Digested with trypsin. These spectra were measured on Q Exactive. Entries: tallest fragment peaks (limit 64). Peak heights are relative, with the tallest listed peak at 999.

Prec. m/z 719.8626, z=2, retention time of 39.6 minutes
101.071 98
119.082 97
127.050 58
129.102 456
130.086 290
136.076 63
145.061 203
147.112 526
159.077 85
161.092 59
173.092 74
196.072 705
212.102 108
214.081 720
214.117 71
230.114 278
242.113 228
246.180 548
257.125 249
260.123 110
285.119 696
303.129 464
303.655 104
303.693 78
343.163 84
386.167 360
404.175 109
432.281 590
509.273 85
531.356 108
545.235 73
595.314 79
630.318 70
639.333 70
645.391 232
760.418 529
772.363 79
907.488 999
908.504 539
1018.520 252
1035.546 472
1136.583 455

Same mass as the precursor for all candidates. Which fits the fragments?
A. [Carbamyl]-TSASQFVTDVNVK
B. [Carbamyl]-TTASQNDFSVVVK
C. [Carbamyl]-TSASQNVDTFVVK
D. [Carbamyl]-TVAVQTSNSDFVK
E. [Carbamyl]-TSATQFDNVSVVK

E

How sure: 90%
Peak annotations: imm(Q) at 101.071, y1-H2O at 129.102, y1-NH3 at 130.086, b1 at 145.061, y1 at 147.112, int SA at 159.077, int AT at 173.092, int TQ-H2O at 212.102, b2-H2O at 214.081, int NV at 214.117, int TQ at 230.114, int SAT-H2O at 242.113, y2 at 246.180, int SAT at 260.123, b3-H2O at 285.119, b3 at 303.129, b4-H2O at 386.167, b4 at 404.175, y4 at 432.281, y9-H2O++ at 509.273, y5 at 531.356, y11-H2O++ at 595.314, y6 at 645.391, y7 at 760.418, y8 at 907.488, y9-NH3 at 1018.520, y9 at 1035.546, y10 at 1136.583